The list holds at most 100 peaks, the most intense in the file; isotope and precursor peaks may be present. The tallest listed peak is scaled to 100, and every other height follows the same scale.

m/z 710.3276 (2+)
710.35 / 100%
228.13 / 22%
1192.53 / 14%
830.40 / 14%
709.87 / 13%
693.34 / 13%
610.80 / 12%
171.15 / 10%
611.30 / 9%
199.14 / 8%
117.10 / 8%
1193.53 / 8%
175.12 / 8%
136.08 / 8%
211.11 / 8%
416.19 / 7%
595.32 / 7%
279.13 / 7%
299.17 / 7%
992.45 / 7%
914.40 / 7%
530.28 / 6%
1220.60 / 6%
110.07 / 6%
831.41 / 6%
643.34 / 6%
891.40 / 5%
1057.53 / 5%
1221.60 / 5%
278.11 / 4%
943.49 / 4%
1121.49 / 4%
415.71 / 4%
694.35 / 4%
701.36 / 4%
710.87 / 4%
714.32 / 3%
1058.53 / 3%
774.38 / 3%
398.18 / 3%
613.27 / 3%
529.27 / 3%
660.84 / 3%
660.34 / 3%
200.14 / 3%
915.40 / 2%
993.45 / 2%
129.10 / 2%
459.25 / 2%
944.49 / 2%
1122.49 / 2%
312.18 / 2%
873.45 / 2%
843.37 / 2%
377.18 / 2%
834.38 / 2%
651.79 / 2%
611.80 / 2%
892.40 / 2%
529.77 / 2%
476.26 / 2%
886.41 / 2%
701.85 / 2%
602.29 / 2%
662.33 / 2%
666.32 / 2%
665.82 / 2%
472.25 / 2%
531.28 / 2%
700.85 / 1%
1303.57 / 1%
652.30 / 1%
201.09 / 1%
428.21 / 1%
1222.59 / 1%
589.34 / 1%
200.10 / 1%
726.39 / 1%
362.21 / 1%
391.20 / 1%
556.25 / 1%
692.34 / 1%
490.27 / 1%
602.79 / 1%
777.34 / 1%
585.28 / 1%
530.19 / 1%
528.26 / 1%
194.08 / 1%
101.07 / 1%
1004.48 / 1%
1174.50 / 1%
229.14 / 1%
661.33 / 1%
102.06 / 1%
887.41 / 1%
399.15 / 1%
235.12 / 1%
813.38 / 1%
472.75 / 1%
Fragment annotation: 279.13 y2, 416.19 y3, 662.33 y5, 834.38 y7, 891.40 y8, 992.45 y9, 1121.49 y10, 1192.53 y11, 228.13 b2, 299.17 b3, 428.21 b4, 398.18 y3-H2O, 1174.50 y11-H2O, 651.79 y12-H2O(2+), 211.11 b2-NH3, 200.14 a2, 101.07 imm Q, 102.06 imm E, 110.07 imm H, 136.08 imm Y, 229.14 b2+i, 652.30 y12-H2O(2+)+i, 892.40 y8+i, 993.45 y9+i, 1122.49 y10+i, 1193.53 y11+i
Potential peptides:
- VQAETGGDFVHPY, 99%
Modified residues: none | Formula: C64H90N16O21 | Share of listed intensity explained: 27% | Backbone bonds with an ion: 8 of 12 | Protein's organism: Paracoccus denitrificans | Peptide ends: one end was not made by the enzyme

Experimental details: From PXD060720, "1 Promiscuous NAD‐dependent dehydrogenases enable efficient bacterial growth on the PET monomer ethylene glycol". Taxon: Paracoccus denitrificans SD1. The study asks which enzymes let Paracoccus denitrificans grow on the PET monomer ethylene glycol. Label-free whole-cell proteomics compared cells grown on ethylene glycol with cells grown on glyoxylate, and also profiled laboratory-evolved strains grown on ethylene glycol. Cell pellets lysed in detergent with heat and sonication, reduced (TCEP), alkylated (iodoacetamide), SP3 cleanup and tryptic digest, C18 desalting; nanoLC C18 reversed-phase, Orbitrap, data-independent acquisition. Recorded for this sample: material: cells. Proteins were digested with trypsin. Mass spectrometer: Orbitrap Exploris 480. Fragmentation method: HCD.